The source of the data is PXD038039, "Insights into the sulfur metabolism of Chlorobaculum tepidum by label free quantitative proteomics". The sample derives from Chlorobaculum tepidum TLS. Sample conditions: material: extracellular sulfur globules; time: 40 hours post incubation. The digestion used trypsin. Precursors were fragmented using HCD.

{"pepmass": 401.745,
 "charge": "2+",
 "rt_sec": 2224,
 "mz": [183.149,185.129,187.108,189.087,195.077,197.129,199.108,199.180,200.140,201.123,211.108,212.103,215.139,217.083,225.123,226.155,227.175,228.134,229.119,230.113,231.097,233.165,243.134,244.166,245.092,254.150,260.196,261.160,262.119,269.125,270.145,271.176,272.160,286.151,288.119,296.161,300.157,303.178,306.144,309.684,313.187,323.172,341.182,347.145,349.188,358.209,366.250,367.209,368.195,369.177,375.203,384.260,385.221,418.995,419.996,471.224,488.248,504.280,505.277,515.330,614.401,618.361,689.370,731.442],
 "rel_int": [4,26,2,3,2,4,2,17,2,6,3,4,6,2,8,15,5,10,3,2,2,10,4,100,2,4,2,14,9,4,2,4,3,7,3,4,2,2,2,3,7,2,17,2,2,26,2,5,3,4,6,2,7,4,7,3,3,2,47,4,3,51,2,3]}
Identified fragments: y2 = 244.17, y3 = 358.21, y4 = 505.28, y5 = 618.36, y5++ = 309.68, y6 = 731.44, b2 = 185.13, y2-H2O = 226.16, y3-NH3 = 341.18, y4-NH3 = 488.25, internal-LI-CO = 199.18, internal-NP = 212.10, internal-LI = 227.18, internal-IF-CO = 233.17, internal-IF = 261.16, internal-FN = 262.12, internal-IFN = 375.20
Ranking:
1. ALIFNPK - 0.99
Mods: none | Elemental formula: C39H63N9O9 | Bonds covered: 5 of 6 | Species: Chlorobaculum tepidum | Order not shown by the fragments: P6-K7